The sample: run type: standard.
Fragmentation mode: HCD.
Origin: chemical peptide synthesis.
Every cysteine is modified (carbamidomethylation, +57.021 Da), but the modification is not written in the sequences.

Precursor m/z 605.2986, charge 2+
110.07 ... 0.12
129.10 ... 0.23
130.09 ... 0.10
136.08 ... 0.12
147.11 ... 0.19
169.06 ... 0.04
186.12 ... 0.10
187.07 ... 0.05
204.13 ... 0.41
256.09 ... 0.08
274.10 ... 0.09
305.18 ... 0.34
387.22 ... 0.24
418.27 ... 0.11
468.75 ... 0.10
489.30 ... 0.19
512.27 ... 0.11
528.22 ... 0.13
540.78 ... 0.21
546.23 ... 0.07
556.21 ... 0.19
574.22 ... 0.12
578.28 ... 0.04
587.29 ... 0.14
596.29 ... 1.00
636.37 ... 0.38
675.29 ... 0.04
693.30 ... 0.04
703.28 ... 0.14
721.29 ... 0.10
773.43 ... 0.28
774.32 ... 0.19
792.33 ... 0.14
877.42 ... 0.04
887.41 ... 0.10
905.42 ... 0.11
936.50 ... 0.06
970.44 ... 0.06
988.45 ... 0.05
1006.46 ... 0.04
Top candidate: EGSYHFALTGK
Est. probability: 99%
Modified residues: none | Monoisotopic mass: 1208.5826 Da | Cleavages seen: 10 of 10 | Stretches of unproven order: none
Ion assignments:
110.07 → H immonium
129.10 → y1-H2O
130.09 → y1-NH3
136.08 → Y immonium
147.11 → y1
169.06 → b2-H2O
186.12 → y2-H2O
187.07 → b2
204.13 → y2
256.09 → b3-H2O
274.10 → b3
305.18 → y3
387.22 → y7^2
418.27 → y4
468.75 → y8^2
489.30 → y5
512.27 → y9^2
540.78 → y10^2
546.23 → a5
556.21 → b5-H2O
574.22 → b5
596.29 → p-H2O^2
636.37 → y6
693.30 → a6
703.28 → b6-H2O
721.29 → b6
773.43 → y7
774.32 → b7-H2O
792.33 → b7
877.42 → a8
887.41 → b8-H2O
905.42 → b8
936.50 → y8
988.45 → b9-H2O
1006.46 → b9